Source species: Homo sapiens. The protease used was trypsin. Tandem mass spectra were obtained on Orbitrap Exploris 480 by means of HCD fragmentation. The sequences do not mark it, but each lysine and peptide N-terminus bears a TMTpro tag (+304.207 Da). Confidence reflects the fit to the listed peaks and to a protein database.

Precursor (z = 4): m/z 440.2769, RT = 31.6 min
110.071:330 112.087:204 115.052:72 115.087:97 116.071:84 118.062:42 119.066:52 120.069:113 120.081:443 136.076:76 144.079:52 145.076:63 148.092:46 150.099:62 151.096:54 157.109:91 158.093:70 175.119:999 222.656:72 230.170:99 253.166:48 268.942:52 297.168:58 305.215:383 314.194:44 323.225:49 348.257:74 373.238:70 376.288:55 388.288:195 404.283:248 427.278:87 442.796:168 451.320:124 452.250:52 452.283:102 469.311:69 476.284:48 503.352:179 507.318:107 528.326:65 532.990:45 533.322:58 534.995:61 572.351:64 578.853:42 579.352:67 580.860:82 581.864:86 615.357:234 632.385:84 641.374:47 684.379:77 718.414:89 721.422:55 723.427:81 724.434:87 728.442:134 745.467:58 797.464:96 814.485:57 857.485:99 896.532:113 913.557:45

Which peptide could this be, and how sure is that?
FKELSTLRR
Assignment confidence: high, 99%

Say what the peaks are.
112.087 → immonium R-NH3
120.081 → immonium F
157.109 → y1-H2O
158.093 → y1-NH3
175.119 → y1
222.656 → y3^2+
305.215 → intact tag
314.194 → y2-NH3
373.238 → y6^2+
427.278 → y3-NH3
442.796 → b2^2+
452.283 → b1
507.318 → b3^2+
528.326 → y4-NH3
615.357 → y5-NH3
632.385 → y5
728.442 → y6-NH3
745.467 → y6
857.485 → y7-NH3

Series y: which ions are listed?
y1, y3, y5 and y6.

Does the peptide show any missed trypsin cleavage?
No cut occurred after K2 and R8, so the count is 2.

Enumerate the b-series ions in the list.
b1, b2 and b3.

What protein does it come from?
Spectrin alpha chain, non-erythrocytic 1 (SPTAN1, Q13813), residues 29 to 37.